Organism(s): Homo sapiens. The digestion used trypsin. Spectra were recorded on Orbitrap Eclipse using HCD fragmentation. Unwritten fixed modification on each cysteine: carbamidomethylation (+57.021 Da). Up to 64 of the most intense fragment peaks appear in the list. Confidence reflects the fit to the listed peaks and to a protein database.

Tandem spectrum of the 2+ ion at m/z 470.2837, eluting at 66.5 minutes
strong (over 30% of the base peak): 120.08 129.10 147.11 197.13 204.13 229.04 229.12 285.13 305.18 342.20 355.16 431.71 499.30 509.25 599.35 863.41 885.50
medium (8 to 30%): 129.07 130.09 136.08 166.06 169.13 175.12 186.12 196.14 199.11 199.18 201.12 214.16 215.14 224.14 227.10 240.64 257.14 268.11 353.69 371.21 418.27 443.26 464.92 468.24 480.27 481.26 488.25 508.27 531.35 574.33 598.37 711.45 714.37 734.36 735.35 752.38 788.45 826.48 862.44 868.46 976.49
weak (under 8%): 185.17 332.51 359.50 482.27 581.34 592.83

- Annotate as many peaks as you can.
  175.12 -> y1 +R; 499.30 -> y4 +PIN; 598.37 -> y5 +V; 711.45 -> y6 +L; 826.48 -> y7 +D; 229.12 -> b2 +LD; 342.20 -> b3 +L; 482.27 -> y4-NH3; 581.34 -> y5-NH3; 201.12 -> a2

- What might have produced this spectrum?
  LDLVPINR - high, 99%
Looks chimeric with: QLFHPEQLITGK (3+), giving 147.11 -> y1; 204.13 -> y2; 305.18 -> y3; 418.27 -> y4; 531.35 -> y5; 752.38 -> b6; 788.45 -> y7; 885.50 -> y8